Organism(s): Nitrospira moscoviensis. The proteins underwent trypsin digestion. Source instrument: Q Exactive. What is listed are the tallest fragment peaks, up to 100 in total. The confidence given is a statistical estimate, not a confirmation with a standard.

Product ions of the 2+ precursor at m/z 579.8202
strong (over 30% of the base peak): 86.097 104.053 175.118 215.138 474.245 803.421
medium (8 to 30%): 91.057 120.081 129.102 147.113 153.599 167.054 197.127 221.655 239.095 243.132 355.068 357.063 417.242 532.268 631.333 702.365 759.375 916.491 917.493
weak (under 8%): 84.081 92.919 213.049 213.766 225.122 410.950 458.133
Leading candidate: ELITAVDLER, 0.99
Elemental formula: C50H87N13O18
Backbone bonds with an ion: 7 of 9
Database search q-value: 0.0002
Order taken from the database: E1-L2, L8-E9
Identified fragments:
m/z 86.097: imm. L/I
m/z 175.118: y1
m/z 215.138: a2
m/z 225.122: b2-H2O
m/z 243.132: b2
m/z 417.242: y3
m/z 532.268: y4
m/z 631.333: y5
m/z 702.365: y6
m/z 803.421: y7
m/z 916.491: y8
m/z 917.493: y8 13C